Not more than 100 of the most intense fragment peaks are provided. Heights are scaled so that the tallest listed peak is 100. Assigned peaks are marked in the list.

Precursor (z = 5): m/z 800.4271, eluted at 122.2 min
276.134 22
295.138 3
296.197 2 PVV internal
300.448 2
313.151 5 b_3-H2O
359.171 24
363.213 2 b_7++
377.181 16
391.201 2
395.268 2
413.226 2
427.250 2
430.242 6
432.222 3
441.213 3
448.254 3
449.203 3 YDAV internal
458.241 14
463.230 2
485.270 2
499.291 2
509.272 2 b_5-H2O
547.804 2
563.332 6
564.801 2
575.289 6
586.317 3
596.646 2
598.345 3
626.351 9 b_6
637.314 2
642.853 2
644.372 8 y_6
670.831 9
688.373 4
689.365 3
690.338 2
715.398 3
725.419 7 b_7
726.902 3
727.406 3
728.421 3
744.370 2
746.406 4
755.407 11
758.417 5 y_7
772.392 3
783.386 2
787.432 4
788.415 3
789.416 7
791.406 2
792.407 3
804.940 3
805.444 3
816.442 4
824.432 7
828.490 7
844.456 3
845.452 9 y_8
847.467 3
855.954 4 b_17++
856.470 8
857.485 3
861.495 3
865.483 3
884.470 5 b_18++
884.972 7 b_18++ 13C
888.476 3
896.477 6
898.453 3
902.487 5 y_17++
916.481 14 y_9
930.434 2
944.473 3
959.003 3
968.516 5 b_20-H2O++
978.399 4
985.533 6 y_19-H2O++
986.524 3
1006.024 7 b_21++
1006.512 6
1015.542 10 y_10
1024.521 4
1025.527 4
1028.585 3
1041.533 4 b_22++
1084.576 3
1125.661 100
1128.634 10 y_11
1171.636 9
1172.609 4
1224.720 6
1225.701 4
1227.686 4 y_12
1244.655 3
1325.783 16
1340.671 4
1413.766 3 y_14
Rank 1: SDKPVVVVGSM[Oxidation]RPGTALGADGALNLYDAVLVASNPASK[Carbamidomethyl]GK (less likely); else SDKPVVVVGSMRP[Oxidation]GTALGADGALNLYDAVLVASNPASK[Carbamidomethyl]GK (less likely)
Measured neutral mass: 3997.099 Da

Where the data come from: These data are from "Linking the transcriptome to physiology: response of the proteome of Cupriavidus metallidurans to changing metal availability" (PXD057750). The sample analysed here came from Cupriavidus metallidurans CH34. Conditions of this sample: medium: Tris-buffered mineral salt medium with sodium gluconate. The protein sample was treated with trypsin for digestion. The measurements used Orbitrap Exploris 480 as the mass spectrometer and HCD for fragmentation.